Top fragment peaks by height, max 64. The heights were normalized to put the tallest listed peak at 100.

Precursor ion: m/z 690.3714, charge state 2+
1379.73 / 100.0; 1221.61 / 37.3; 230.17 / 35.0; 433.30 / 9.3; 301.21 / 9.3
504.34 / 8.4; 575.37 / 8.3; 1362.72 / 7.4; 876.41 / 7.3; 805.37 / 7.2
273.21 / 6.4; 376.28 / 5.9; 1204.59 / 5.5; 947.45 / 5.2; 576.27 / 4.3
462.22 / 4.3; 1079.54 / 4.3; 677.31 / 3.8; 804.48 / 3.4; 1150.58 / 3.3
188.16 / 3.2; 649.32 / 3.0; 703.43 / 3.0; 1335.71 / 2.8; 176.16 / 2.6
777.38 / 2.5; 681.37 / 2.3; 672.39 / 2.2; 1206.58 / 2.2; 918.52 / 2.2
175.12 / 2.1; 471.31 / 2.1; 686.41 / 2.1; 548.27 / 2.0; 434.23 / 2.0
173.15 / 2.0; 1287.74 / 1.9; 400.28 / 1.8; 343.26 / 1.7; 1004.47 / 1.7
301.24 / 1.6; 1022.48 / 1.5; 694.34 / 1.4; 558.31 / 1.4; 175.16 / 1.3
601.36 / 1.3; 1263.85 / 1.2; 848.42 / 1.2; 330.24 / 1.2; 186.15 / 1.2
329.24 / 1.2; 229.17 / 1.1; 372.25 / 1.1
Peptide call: (+229.16)-AC(+57.02)N(+0.98)TQAAGK(+229.16) [0.98]
PTMs: a TMT 6/10/11-plex tag on the N-terminus, carbamidomethylation on C2, deamidation on N3 and a TMT 6/10/11-plex tag on K9
Precursor mass error: +0.1 ppm
Intensity explained: 70%
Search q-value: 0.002
Protein: Hypothetical membrane associated protein (H16_A0382, Q0KEN9)
Taxon: Cupriavidus necator
Neutral mass: 1378.728 Da
Fragment assignments:
1379.73 / 100.0 "prec"; 1221.61 / 37.3 "n/a"; 230.17 / 35.0 "cleaved tag"; 433.30 / 9.3 "y2"; 301.21 / 9.3 "b1"
504.34 / 8.4 "y3"; 575.37 / 8.3 "y4"; 1362.72 / 7.4 "n/a"; 876.41 / 7.3 "b6"; 805.37 / 7.2 "b5"
273.21 / 6.4 "a1"; 376.28 / 5.9 "y1"; 1204.59 / 5.5 "n/a"; 947.45 / 5.2 "b7"; 576.27 / 4.3 "b3"
462.22 / 4.3 "n/a"; 1079.54 / 4.3 "y8"; 677.31 / 3.8 "b4"; 804.48 / 3.4 "y6"; 1150.58 / 3.3 "n/a"
188.16 / 3.2 "n/a"; 649.32 / 3.0 "a4"; 703.43 / 3.0 "y5"; 1335.71 / 2.8 "n/a"; 176.16 / 2.6 "n/a"
777.38 / 2.5 "a5"; 681.37 / 2.3 "prec-H2O++"; 672.39 / 2.2 "n/a"; 1206.58 / 2.2 "n/a"; 918.52 / 2.2 "n/a"
175.12 / 2.1 "n/a"; 471.31 / 2.1 "n/a"; 686.41 / 2.1 "y5-NH3"; 548.27 / 2.0 "a3"; 434.23 / 2.0 "n/a"
173.15 / 2.0 "n/a"; 1287.74 / 1.9 "n/a"; 400.28 / 1.8 "n/a"; 343.26 / 1.7 "n/a"; 1004.47 / 1.7 "b8"
301.24 / 1.6 "n/a"; 1022.48 / 1.5 "n/a"; 694.34 / 1.4 "n/a"; 558.31 / 1.4 "n/a"; 175.16 / 1.3 "n/a"
601.36 / 1.3 "n/a"; 1263.85 / 1.2 "n/a"; 848.42 / 1.2 "a6"; 330.24 / 1.2 "n/a"; 186.15 / 1.2 "n/a"
329.24 / 1.2 "n/a"; 229.17 / 1.1 "n/a"; 372.25 / 1.1 "n/a"

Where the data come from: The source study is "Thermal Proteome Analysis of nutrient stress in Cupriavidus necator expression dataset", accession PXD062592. Material from Cupriavidus necator H16 was analysed. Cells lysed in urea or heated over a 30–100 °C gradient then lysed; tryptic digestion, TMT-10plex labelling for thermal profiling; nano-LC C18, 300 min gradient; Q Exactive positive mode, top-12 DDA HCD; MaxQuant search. Recorded for this sample: strain: H16; material: cells. Proteins were subjected to digestion with trypsin. Run on Q Exactive. Fragment m/z values are singly charged equivalents where a charge could be assigned, and as recorded otherwise.